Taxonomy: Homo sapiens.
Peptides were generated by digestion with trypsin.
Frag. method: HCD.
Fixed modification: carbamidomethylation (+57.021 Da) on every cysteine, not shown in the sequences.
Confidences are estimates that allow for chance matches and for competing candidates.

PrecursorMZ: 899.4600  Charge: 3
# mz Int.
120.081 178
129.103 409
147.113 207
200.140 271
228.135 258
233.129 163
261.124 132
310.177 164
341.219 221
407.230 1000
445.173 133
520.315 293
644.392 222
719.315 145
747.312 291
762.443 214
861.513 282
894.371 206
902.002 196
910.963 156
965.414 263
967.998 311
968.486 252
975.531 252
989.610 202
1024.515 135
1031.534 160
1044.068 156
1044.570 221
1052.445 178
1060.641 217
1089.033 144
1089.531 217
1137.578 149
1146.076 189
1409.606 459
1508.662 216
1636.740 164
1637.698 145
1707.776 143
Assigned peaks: immonium F = 120.08, y1-H2O = 129.10, y1 = 147.11, int. AK = 200.14, int. VQ = 228.14, int. PY-CO = 233.13, int. PY = 261.12, y2 = 310.18, y3 = 407.23, b4-H2O = 445.17, y4 = 520.32, y11 2+ = 644.39, a6 = 719.32, b6 = 747.31, y6 = 762.44, y7 = 861.51, b7 = 894.37, y16 2+ = 902.00, b8 = 965.41, y17 2+ = 975.53, y8 = 989.61, b18 2+ = 1024.52, y18 2+ = 1044.07, y18 2+ 13C = 1044.57, b9 = 1052.45, y9 = 1060.64, b19 2+ = 1089.03, b19 2+ 13C = 1089.53, b12 = 1409.61, b13 = 1508.66, b14 = 1636.74, b15 = 1707.78
Assignment: (pyro)-QYTSFHFASLEDVQAKVLEIPYK [99%]
Mods: cyclisation to pyroglutamate on the N-terminus; Chemical formula: C127H186N28O37; Calculated mass: 2695.3534 Da; Share of listed intensity explained: 83%; Organism: Homo sapiens; Precursor neutral mass: 2695.358 Da; Order taken from the database: Q1-F5, L10-D12